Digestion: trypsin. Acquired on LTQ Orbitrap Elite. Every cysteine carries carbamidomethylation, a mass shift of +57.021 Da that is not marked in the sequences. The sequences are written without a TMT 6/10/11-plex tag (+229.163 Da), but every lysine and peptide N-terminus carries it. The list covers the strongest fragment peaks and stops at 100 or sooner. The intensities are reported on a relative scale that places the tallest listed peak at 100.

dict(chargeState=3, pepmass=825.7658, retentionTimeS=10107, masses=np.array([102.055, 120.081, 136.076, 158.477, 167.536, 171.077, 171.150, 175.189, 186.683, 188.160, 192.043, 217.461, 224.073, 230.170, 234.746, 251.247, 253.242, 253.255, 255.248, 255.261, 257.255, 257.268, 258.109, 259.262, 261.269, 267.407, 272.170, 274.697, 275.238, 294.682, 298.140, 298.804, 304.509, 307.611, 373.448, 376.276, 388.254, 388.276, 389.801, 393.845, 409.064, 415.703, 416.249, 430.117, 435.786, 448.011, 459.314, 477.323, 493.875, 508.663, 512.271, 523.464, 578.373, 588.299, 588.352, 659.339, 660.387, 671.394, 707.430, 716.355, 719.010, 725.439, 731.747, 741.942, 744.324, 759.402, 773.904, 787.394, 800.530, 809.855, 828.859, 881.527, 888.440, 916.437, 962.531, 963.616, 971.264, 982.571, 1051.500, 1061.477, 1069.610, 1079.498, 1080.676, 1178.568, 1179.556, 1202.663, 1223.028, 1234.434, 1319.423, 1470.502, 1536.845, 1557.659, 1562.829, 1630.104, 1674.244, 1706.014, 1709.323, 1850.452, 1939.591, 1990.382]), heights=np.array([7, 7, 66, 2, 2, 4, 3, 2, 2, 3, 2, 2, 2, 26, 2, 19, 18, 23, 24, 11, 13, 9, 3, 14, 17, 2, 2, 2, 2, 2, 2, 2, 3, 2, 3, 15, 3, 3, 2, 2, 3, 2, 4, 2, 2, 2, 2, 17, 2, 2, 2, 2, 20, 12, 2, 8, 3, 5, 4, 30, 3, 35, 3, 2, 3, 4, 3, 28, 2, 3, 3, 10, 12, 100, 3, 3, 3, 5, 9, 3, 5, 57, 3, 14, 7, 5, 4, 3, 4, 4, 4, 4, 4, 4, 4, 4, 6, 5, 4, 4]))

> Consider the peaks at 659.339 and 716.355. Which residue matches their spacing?
Observed difference: 57.016. Matching residue: glycine (G). Residue mass: 57.021.

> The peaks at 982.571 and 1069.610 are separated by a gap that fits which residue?
Taking the difference yields 87.039, in agreement with serine (S), residue mass 87.032.

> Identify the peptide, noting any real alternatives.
{"WGDAGAEYVVESTGVFTTK": 0.99}

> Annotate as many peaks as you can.
376.276 [y1]; 477.323 [y2]; 578.373 [y3]; 725.439 [y4]; 881.527 [y6]; 982.571 [y7]; 1069.610 [y8]; 416.249 [b1]; 588.299 [b3]; 659.339 [b4]; 716.355 [b5]; 787.394 [b6]; 916.437 [b7]; 1079.498 [b8]; 1178.568 [b9]; 459.314 [y2-H2O]; 707.430 [y4-H2O]; 388.254 [a1]; 759.402 [a6]; 888.440 [a7]; 1051.500 [a8]; 258.109 [int. GAE]; 102.055 [immonium E]; 120.081 [immonium F]; 136.076 [immonium Y]; 230.170 [cleaved tag]

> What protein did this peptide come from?
Glyceraldehyde-3-phosphate dehydrogenase (MGAL_10B004219, A0A8B6DZ81), residues 85 to 103 (not unique: other genes encoding it, 1).

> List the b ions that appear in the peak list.
b1, b3, b4, b5, b6, b7, b8 and b9.

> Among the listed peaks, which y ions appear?
y1, y2, y3, y4, y6, y7 and y8.